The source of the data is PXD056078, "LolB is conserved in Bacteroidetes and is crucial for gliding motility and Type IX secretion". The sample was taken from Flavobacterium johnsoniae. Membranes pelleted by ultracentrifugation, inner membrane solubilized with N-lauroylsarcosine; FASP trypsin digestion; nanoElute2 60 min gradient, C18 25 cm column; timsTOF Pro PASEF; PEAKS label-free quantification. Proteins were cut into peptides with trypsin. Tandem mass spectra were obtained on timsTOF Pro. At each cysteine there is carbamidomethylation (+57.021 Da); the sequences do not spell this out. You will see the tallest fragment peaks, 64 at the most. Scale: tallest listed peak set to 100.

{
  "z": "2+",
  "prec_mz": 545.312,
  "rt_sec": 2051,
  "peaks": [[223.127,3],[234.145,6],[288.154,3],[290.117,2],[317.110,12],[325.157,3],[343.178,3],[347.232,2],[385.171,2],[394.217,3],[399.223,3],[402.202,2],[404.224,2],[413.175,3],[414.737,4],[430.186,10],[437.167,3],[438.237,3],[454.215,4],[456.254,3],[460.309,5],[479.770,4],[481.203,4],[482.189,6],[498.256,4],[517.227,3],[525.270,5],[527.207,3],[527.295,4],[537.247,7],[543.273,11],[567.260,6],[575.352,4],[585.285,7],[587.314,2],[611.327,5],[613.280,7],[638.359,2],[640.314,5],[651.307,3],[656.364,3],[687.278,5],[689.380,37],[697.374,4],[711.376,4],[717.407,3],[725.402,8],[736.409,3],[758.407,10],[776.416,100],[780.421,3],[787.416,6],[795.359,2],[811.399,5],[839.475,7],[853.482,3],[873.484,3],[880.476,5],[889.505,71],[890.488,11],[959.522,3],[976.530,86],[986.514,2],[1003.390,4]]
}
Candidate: LSISNDLISK (confidence 50%) or LSLSNDLISK (confidence 50%)
I/L variants: identical fragment masses.
Precursor neutral mass: 1088.609 Da
Labelled peaks, taking the likeliest candidate: 234.145 y2, 288.154 internal SIS, 317.110 internal SND, 347.232 y3, 402.202 internal SISN, 460.309 y4, 479.770 y9-18^2, 498.256 b5-17, 613.280 b6-17, 689.380 y6, 758.407 y7-18, 776.416 y7, 889.505 y8, 959.522 y9-17, 976.530 y9